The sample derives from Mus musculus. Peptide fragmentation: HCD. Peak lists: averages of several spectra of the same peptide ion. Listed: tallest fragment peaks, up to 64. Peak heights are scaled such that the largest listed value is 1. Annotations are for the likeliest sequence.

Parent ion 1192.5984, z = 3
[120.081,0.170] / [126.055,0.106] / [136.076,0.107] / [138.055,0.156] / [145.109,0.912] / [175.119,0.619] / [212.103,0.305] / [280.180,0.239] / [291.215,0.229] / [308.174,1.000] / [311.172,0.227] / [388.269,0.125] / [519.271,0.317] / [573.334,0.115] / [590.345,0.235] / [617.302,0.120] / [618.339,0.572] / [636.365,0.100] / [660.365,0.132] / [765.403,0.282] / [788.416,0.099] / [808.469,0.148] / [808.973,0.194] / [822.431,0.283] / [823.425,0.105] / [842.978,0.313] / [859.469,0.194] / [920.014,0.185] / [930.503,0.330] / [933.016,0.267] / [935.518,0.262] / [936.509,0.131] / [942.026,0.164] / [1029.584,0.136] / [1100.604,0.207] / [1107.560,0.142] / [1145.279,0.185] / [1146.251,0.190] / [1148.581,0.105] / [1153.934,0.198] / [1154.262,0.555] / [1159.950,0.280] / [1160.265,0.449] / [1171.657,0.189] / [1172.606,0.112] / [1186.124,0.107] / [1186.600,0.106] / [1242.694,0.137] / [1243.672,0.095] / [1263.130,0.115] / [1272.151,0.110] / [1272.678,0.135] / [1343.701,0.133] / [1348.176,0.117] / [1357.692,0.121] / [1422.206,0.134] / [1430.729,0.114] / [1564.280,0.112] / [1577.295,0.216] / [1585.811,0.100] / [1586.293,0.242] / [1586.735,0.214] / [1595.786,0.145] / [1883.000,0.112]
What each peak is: 120.081 = imm. F, 136.076 = imm. Y, 145.109 = cleaved tag, 175.119 = y1+, 212.103 = int(PN), 280.180 = a1+, 308.174 = b1+, 311.172 = int(PNV), 519.271 = b3+, 573.334 = y5+, 590.345 = a4+, 618.339 = b4+, 660.365 = y6+, 765.403 = b5+, 788.416 = y7+, 808.469 = y15++, 808.973 = y15++ 13C, 822.431 = b6+, 823.425 = b6+ 13C, 842.978 = y16-H3PO4++, 859.469 = y8+, 930.503 = y9+, 935.518 = b7+, 936.509 = b7+ 13C, 942.026 = y18-H3PO4++, 1029.584 = y10+, 1100.604 = y11+, 1107.560 = b9+, 1159.950 = p-H3PO4+++, 1160.265 = p-H3PO4+++ 13C, 1171.657 = y12+, 1186.124 = y22-H3PO4++, 1186.600 = p-H2O+++, 1242.694 = y13+, 1243.672 = y23-H3PO4++, 1272.151 = y24-H3PO4++, 1343.701 = y14+, 1430.729 = y27-H3PO4++, 1577.295 = y29-H2O++, 1585.811 = y30-H3PO4++, 1586.293 = y29++, 1595.786 = b13+
Suggested sequence: [iTRAQ4plex]-YPNVFGIGDC[Carbamidomethyl]TNLPTS[Phospho]K[iTRAQ4plex]TAAAVAAQSGILDR
Probability: 85%
Also possible: [iTRAQ4plex]-YPNVFGIGDC[Carbamidomethyl]TNLPTSK[iTRAQ4plex]T[Phospho]AAAVAAQSGILDR, 5%
Formula: C147[13C]6H248N41[15N]2O51PS
Calculated monoisotopic mass: 3574.7735 Da